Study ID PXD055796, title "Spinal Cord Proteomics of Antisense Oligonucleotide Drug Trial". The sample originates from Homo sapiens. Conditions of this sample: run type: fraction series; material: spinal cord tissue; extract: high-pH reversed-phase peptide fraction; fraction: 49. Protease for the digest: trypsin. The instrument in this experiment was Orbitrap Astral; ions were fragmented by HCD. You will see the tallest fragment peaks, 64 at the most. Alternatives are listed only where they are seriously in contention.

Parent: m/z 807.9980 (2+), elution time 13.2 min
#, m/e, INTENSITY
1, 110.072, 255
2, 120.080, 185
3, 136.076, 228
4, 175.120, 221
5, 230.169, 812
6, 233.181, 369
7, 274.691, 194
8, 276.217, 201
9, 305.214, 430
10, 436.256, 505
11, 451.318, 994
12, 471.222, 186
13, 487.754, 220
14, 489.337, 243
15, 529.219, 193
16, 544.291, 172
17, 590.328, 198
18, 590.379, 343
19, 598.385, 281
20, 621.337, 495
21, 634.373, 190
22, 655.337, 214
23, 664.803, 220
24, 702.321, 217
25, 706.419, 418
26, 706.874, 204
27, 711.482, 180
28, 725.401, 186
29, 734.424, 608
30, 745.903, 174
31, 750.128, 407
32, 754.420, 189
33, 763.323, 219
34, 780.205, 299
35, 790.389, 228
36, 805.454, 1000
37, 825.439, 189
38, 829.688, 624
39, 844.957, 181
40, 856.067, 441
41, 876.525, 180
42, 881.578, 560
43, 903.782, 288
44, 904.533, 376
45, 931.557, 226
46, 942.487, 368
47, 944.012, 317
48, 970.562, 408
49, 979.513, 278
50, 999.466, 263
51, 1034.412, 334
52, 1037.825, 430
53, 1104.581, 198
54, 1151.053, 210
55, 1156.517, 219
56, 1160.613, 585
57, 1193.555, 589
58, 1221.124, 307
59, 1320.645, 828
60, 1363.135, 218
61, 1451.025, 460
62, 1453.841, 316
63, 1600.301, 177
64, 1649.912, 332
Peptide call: [+304.2071]-MGAGIAVLFK[+304.2071] (99%)
PTMs: a TMTpro tag on the N-terminus and a TMTpro tag on K10
Chemical formula: C63[13C]14H129N13[15N]4O17S
Intensity explained: 28%
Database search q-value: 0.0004
Taxon: Homo sapiens
Order taken from the database: G2-G4
Explained peaks:
m/z 451.318: y1
m/z 598.385: y2
m/z 711.482: y3
m/z 881.578: y5
m/z 590.379: y9++
m/z 436.256: b1
m/z 621.337: b4
m/z 734.424: b5
m/z 805.454: b6
m/z 904.533: b7
m/z 120.080: immonium F
m/z 305.214: whole tag